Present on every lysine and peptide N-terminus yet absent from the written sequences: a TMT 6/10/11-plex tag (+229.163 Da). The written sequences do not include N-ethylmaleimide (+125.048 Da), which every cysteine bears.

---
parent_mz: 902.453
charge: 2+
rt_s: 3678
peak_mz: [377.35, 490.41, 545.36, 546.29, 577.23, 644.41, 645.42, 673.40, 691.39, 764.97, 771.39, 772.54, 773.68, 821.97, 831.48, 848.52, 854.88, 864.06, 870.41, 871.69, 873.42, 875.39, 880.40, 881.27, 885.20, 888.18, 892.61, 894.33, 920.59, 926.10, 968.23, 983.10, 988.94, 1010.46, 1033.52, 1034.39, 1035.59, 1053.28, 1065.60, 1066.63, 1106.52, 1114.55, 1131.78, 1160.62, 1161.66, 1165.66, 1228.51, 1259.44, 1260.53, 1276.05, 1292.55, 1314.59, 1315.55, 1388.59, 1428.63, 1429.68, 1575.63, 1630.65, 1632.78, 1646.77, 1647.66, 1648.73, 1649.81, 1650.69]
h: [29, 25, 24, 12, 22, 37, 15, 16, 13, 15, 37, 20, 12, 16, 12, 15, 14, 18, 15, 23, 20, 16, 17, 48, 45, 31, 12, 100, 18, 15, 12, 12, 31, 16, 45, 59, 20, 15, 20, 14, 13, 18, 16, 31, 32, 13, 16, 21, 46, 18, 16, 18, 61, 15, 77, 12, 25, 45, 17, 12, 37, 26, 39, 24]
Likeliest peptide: FLSNCNPEQLER (99%)
Modifications: only the fixed ones; Calculated monoisotopic mass: 1802.8824 Da; Backbone bonds with an ion: 7 of 11; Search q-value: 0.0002; Source protein: Small ribosomal subunit protein mS29 (Dap3, Q9ER88); Residues: 375-386; Organism: Mus musculus; Measured neutral mass: 1802.891 Da; Stretches of unproven order: P7-E8, Q9-R12
Peak annotations: p-NH3++ = 894.33, y7 = 885.20, b6 = 1033.52, y6 = 771.39, b1 = 377.35, b2 = 490.41, y4 = 545.36, b3 = 577.23, b8 = 1259.44, y6 13C = 772.54, y10 = 1314.59, b4-H2O = 673.40, b4 = 691.39

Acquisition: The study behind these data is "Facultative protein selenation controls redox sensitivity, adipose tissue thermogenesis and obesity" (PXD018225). The origin of the sample is Mus musculus. The sample was digested using trypsin. The instrument in this experiment was LTQ Orbitrap Velos; ions were fragmented by CID. Expect fragment mass errors of up to 0.5 m/z.